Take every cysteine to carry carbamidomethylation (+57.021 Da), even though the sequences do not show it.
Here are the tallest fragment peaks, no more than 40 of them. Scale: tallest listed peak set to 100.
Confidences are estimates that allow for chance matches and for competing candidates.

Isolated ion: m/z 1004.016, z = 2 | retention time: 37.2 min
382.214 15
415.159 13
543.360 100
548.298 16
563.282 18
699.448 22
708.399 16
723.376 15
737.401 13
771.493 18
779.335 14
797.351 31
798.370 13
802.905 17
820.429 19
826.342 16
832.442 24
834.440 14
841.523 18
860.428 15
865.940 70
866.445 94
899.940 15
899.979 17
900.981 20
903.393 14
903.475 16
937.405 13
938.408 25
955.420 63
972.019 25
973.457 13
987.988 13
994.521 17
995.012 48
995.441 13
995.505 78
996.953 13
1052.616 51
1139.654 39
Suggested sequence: YLQGTSM(ox)ASPNAAGVAALIR (0.90)
PTMs: oxidation on M7; Explained intensity: 63%; Backbone bonds with an ion: 8 of 19; Residues whose order the peaks leave open: Y1-L2, Q3-T5, S6-M7, P10-N11, G14-V15, A16-R20
Peak identities: 543.360 (y(5)) | 866.445 (y(18)^2+ isotope) | 995.505 (p-NH3^2+) | 865.940 (y(18)^2+) | 955.420 (b(9)) | 1052.616 (y(11)) | 995.012 (p-H2O^2+) | 1139.654 (y(12)) | 797.351 (b(7)) | 972.019 (p-CH4SO^2+) | 699.448 (y(7)) | 563.282 (b(5)) | 841.523 (y(9)) | 779.335 (b(7)-H2O) | 937.405 (b(9)-H2O)

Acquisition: Sample organism: Flavobacterium sp. F52. Sample conditions: material: whole cells; medium: minimal A medium with glucose. Digestion enzyme: trypsin. Spectra were acquired on Orbitrap Fusion.